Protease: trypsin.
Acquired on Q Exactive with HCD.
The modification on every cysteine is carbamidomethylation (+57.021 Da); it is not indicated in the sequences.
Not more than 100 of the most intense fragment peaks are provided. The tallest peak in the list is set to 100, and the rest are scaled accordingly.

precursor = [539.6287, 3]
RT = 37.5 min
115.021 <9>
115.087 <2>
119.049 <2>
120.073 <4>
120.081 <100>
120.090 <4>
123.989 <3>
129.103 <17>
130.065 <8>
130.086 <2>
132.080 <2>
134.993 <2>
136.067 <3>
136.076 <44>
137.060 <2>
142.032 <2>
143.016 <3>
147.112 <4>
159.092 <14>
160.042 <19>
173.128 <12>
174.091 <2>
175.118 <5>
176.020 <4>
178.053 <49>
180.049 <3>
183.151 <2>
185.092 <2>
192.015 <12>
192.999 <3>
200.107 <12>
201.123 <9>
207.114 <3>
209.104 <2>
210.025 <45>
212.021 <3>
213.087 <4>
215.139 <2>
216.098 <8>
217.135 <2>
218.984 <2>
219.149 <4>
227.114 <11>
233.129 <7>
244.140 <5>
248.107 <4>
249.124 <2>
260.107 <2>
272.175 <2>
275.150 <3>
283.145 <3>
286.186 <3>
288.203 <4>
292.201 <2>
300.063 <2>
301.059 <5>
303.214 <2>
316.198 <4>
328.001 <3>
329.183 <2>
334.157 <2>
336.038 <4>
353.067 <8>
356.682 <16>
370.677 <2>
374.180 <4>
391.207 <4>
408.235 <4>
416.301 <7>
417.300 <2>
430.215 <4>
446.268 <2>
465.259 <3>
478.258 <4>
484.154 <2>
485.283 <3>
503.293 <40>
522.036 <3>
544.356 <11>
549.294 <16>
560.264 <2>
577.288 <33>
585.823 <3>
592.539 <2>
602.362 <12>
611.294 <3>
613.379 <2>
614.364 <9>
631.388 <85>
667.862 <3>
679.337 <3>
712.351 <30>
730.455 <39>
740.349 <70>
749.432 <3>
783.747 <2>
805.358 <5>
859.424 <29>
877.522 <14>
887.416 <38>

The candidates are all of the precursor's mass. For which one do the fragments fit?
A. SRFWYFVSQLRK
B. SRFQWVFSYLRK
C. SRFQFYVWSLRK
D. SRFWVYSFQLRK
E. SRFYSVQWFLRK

A
How many b and y ions does each candidate match? 14 for A, 5 for B, 5 for C, 7 for D and 6 for E.

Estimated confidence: 99%
Peak identities: 120.081 = immonium F | 129.103 = y1-H2O | 130.086 = y1-NH3 | 136.076 = immonium Y | 147.112 = y1 | 159.092 = immonium W | 216.098 = internal SQ | 227.114 = b2-NH3 | 244.140 = b2 | 286.186 = y2-NH3 | 303.214 = y2 | 316.198 = y5^2 | 329.183 = internal SQL | 334.157 = internal FW | 370.677 = b5^2 | 374.180 = b3-NH3 | 391.207 = b3 | 416.301 = y3 | 485.283 = internal SQLR | 544.356 = y4 | 549.294 = a4 | 560.264 = b4-NH3 | 577.288 = b4 | 613.379 = y5-H2O | 614.364 = y5-NH3 | 631.388 = y5 | 712.351 = a5 | 730.455 = y6 | 740.349 = b5 | 859.424 = a6 | 877.522 = y7 | 887.416 = b6